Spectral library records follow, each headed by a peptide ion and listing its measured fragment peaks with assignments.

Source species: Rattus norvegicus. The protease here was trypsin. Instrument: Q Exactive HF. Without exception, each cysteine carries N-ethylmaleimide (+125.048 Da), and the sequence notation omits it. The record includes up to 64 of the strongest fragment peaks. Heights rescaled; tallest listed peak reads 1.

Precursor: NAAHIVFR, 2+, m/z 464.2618
70.066: 0.155
72.081: 0.383 [V immonium]
84.045: 0.083
84.081: 0.357
86.097: 0.469 [L/I immonium]
87.056: 0.113 [a1]
88.040: 0.128
101.071: 0.131
102.055: 0.076
104.053: 0.294
106.048: 0.075
110.071: 0.881 [H immonium]
112.087: 0.053 [R-NH3 immonium]
113.071: 0.058
116.070: 0.058
120.081: 0.146 [F immonium]
129.065: 0.080
129.102: 1.000
130.086: 0.086
136.076: 0.176
141.065: 0.194
147.112: 0.183
158.092: 0.600 [a2]
169.060: 0.081 [b2-NH3]
175.119: 0.442 [y1]
181.107: 0.087 [internal-AH-CO]
186.087: 0.601 [b2]
186.122: 0.088
192.076: 0.072
201.123: 0.100
207.112: 0.088
209.103: 0.255 [internal-AH]
223.154: 0.134 [internal-HI-CO]
226.154: 0.057
228.132: 0.054
239.112: 0.059 [b3-H2O]
240.098: 0.112 [b3-NH3]
251.120: 0.105
251.149: 0.127 [internal-HI]
257.123: 0.153 [b3]
258.143: 0.057
305.160: 0.068 [y2-NH3]
322.187: 0.199 [y2]
336.202: 0.759 [y5^2]
350.211: 0.076
354.203: 0.066
361.024: 0.099
366.185: 0.064 [a4]
371.720: 0.268 [y6^2]
376.712: 0.162
377.154: 0.058 [b4-NH3]
389.721: 0.093
394.182: 0.111 [b4]
407.239: 0.122 [y7^2]
412.232: 0.285
421.255: 0.556 [y3]
447.236: 0.075
455.749: 0.107 [p-NH3^2]
534.338: 0.819 [y4]
571.319: 0.259
650.324: 0.121
671.397: 0.585 [y5]
707.395: 0.063
742.433: 0.276 [y6]
Probability correct: 0.99